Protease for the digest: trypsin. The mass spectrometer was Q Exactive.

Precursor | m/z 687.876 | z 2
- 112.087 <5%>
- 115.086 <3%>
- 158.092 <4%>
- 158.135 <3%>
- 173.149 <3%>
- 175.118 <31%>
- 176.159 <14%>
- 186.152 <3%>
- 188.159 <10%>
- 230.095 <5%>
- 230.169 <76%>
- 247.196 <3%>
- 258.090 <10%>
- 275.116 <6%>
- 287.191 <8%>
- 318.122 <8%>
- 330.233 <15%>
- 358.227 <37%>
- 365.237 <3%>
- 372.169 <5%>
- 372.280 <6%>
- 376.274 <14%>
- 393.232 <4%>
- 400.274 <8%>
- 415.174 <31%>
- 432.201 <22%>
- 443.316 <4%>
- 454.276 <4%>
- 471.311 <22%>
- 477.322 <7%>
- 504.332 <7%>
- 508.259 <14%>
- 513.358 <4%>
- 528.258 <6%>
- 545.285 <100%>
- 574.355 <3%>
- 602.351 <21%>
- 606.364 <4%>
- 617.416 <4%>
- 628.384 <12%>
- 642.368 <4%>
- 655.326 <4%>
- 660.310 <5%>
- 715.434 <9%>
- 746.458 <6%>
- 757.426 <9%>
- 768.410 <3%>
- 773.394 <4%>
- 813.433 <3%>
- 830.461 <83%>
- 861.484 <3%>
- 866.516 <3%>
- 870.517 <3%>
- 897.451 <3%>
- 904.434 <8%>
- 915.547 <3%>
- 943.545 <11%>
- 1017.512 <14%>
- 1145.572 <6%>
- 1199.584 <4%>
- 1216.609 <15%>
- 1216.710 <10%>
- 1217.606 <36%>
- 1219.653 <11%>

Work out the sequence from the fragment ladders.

Taking the precursor at m/z 687.876 with its charge of 2+, we get a neutral mass of 1373.737 Da.

The y ions, taken from the C-terminus, build up from water plus a proton (19.018):
y1 175.118: +156.100 = R
y3 432.201: +257.083 = possibly C(+57.02) + P, or E + Q (order not shown)
y4 545.285: +113.084 = L/I
y5 660.310: +115.025 = D
y6 773.394: +113.084 = L/I
y7 904.434: +131.040 = M
y8 1017.512: +113.078 = L/I
Going from the last y ion to the whole peptide (MH+): 357.23 = Q with the terminal +229.16

Reading the b ions from the N-terminus, with a proton (1.007) as the start:
b1 358.227: +357.220 = Q with the terminal +229.16
b2 471.311: +113.084 = L/I
b3 602.351: +131.040 = M
b4 715.434: +113.083 = L/I
b5 830.461: +115.027 = D
b6 943.545: +113.084 = L/I
Gap between the last b ion and the whole peptide (MH+, less water): 413.19 = residues not identified by this step

What the steps support is (+229.16)-QLMLDL<257.083>R; they leave the rest open. L = Leu or Ile.

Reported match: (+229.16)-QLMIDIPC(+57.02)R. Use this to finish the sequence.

PC(+57.02) accounts for the 257.083 gap (calc. 257.083).
Total: 1373.736 Da calculated, 1373.737 Da from the precursor.

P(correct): 0.99
Interpreted peaks: 112.087 immonium R-NH3; 158.092 y1-NH3; 175.118 y1; 230.095 internal PC(+57.02)-CO; 230.169 cleaved tag; 258.090 internal PC(+57.02); 318.122 y2-NH3; 330.233 a1; 358.227 b1; 415.174 y3-NH3; 432.201 y3; 443.316 a2; 471.311 b2; 528.258 y4-NH3; 545.285 y4; 574.355 a3; 602.351 b3; 660.310 y5; 715.434 b4; 773.394 y6; 813.433 b5-NH3; 830.461 b5; 904.434 y7; 915.547 a6; 943.545 b6; 1017.512 y8